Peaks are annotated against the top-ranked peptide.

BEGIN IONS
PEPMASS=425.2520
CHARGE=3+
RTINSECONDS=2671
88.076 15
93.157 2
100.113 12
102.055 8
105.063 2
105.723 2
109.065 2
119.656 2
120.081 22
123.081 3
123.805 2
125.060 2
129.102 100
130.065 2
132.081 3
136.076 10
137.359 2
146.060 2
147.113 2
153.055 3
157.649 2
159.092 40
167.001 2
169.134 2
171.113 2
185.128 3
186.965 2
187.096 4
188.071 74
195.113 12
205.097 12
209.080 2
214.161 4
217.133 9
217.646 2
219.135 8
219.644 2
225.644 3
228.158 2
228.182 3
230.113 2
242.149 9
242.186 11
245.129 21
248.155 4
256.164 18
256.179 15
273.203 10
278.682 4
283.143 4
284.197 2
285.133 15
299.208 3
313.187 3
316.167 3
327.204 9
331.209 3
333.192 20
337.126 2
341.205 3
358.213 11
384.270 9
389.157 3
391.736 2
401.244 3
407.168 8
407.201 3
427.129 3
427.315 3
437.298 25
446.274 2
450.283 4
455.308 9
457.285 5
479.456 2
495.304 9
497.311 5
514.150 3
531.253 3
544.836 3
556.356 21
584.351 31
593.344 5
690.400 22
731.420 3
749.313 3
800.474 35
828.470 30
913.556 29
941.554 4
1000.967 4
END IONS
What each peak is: 102.06 (imm E) | 120.08 (b2-NH3++) | 159.09 (imm W) | 205.10 (y1) | 219.64 (b4-NH3++) | 228.16 (b4++) | 228.18 (a2) | 256.18 (b2) | 299.21 (VKA internal) | 316.17 (y2-NH3) | 333.19 (y2) | 341.21 (b6++) | 358.21 (PFI internal) | 384.27 (b3) | 427.32 (a4) | 437.30 (b4-H2O) | 446.27 (y3) | 455.31 (b4) | 556.36 (a5) | 584.35 (b5) | 593.34 (y4) | 690.40 (y5) | 800.47 (a7) | 828.47 (b7) | 913.56 (a8) | 941.55 (b8)
Best hit: RVKAEPFIKW [0.99]
Calculated monoisotopic mass: 1272.7343 Da | Precursor error: -0.1 ppm | Cleavages seen: 8 of 9 | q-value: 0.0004 | Source protein: Eukaryotic translation initiation factor 5 (EIF5, P55010) | Protein's organism: Homo sapiens | Neutral mass: 1272.734 Da | Order not shown by the fragments: R1-V2

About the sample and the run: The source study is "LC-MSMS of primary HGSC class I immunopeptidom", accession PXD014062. The sample under study is from Homo sapiens. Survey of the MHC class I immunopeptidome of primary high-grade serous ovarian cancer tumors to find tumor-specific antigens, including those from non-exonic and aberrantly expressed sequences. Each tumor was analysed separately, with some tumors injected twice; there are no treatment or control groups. Sample details: material: ovarian tumor tissue; clinical group: high-grade serous ovarian carcinoma; extract: MHC class I immunoprecipitated peptides (W6/32). Measurement was carried out with no protease digestion. Instrument for these spectra: Q Exactive HF.